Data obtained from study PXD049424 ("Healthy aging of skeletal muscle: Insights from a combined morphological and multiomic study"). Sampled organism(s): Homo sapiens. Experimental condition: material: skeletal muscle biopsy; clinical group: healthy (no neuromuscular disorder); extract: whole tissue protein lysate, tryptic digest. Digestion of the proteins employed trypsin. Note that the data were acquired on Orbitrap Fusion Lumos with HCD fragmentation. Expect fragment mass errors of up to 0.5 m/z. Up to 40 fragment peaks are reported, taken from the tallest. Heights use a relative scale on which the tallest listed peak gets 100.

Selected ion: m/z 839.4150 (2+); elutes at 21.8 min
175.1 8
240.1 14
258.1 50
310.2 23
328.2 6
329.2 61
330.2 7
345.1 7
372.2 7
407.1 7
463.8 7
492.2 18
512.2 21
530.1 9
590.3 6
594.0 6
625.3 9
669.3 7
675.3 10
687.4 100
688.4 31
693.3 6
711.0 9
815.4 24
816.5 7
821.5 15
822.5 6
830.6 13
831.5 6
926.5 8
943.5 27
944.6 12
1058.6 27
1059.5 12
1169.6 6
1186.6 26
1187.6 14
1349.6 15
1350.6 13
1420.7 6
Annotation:
175.1,y1
240.1,b2-H2O
258.1,b2
328.2,y3-NH3
329.2,b3
345.1,y3
492.2,b4
530.1,y10^2
590.3,y6
594.0,y11^2
669.3,y7-H2O
675.3,y12^2
687.4,y7
688.4,y7 M+1
711.0,y13^2
815.4,y8
816.5,y8 M+1
830.6,precursor-H2O^2
926.5,y9-NH3
943.5,y9
944.6,y9 M+1
1058.6,y10
1059.5,y10 M+1
1169.6,y11-NH3
1186.6,y11
1187.6,y11 M+1
1349.6,y12
1350.6,y12 M+1
1420.7,y13
Top candidate: (+27.99)-TQAYQDQKPGTSGLR (0.90)
Order taken from the database: T1-Q2, G10-S12, G13-L14